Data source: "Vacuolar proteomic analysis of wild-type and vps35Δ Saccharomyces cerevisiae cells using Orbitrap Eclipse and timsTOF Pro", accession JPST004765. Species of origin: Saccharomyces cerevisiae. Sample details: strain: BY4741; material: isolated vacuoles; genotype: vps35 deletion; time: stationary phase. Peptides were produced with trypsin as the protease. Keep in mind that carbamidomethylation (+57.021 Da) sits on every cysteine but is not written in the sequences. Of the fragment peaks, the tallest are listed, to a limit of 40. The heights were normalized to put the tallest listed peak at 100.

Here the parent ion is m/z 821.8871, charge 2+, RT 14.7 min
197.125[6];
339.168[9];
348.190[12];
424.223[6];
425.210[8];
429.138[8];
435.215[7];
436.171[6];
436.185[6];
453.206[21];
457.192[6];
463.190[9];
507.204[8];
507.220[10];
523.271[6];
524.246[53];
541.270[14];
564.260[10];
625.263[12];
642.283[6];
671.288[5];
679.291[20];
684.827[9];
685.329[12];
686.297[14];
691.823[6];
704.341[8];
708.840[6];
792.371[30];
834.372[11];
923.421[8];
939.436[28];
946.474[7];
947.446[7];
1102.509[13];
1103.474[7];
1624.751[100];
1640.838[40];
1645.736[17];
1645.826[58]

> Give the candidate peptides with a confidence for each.
QLNNAYFIDESSNK
How sure: 99%
Next best: none

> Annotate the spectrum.
y3 348.190, y4 435.215, y5 564.260, y6 679.291, y7 792.371, y8 939.436, y9 1102.509, b5 541.270, b6 704.341, b3-NH3 339.168, b4-NH3 453.206, b5-H2O 523.271, b5-NH3 524.246, b7-NH3 834.372, b8-H2O 946.474, b8-NH3 947.446, int(YFI) 424.223, int(NNAY) 463.190

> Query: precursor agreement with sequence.
The computed m/z is 821.8890; the error is therefore -2.3 ppm.